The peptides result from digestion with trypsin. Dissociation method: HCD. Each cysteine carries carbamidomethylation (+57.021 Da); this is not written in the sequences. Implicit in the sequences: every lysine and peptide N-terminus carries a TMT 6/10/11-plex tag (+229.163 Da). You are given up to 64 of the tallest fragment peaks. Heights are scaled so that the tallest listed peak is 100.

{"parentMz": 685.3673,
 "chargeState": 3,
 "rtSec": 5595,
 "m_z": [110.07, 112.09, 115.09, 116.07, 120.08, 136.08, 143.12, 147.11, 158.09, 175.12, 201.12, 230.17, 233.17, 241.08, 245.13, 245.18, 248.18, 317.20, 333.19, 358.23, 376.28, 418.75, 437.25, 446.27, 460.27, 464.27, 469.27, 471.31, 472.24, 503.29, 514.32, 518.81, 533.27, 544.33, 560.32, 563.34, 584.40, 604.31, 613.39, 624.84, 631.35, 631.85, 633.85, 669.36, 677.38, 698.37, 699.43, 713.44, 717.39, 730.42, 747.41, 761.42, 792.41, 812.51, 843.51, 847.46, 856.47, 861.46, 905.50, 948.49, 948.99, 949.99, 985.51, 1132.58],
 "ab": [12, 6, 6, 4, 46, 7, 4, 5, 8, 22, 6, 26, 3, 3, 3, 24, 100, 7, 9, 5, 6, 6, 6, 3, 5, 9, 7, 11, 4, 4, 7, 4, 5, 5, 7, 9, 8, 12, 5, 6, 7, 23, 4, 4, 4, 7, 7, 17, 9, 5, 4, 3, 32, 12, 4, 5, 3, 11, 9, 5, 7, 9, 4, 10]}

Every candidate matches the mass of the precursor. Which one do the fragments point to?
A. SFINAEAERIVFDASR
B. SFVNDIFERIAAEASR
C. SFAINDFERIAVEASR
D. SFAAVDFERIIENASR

B, SFVNDIFERIAAEASR.

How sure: 99%
Interpreted peaks: immonium F 120.08 | b5 792.41 | intact tag 230.17 | y11^2+ 631.85 | y1 175.12 | y6 604.31 | b13^2+ 861.46 | y10-NH3 1132.58 | b2 464.27 | y7 717.39 | b3 563.34 | y3 333.19 | b6 905.50 | y1-NH3 158.09 | b1 317.20 | immonium R-NH3 112.09 | y8^2+ 437.25 | y5 533.27 | y9-NH3 985.51 | b4 677.38 | b9^2+ 669.36 | y8-NH3 856.47 | y2-NH3 245.13 | b11^2+ 761.42